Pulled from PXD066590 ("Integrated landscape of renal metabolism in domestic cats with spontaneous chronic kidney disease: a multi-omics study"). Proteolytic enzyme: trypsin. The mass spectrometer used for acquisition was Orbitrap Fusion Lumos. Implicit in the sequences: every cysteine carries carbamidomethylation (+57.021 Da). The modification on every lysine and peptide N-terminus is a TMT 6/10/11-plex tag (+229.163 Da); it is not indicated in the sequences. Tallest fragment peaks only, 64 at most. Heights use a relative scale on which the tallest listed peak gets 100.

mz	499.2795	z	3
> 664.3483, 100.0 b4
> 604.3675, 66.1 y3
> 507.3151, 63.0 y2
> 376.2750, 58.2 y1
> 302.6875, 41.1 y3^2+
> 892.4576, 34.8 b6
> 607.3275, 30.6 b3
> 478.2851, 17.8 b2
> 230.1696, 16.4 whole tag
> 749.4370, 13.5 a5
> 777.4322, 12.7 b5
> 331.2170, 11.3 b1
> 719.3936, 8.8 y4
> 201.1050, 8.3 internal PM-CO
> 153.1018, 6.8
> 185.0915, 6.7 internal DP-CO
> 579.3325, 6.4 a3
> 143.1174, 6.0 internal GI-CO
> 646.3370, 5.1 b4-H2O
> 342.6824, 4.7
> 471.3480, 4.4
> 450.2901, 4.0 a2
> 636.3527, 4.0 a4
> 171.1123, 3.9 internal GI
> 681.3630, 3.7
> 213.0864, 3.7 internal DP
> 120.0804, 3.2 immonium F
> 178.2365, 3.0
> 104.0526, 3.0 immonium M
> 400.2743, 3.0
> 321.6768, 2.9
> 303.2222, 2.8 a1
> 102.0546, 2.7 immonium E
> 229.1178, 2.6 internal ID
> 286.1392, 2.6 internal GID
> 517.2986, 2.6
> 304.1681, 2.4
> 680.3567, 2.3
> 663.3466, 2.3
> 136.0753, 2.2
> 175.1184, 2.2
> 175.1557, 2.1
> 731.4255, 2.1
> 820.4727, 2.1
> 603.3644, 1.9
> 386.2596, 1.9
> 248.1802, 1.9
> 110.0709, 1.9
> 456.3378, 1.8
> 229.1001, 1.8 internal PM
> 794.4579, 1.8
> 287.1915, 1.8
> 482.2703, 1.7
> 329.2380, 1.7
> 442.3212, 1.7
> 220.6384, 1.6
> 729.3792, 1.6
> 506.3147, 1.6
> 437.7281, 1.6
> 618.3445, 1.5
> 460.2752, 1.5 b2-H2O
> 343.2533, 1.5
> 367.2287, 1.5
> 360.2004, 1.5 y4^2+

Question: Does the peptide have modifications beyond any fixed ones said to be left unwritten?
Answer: Nope.

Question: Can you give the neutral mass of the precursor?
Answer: 1494.817 Da [(m/z − 1.00728) × 3].

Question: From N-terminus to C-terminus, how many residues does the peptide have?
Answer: The peptide is 9 residues long.

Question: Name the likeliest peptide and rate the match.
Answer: TFEGIDPMK (high, 99%)

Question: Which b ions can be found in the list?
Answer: b1, b2, b3, b4, b5 and b6.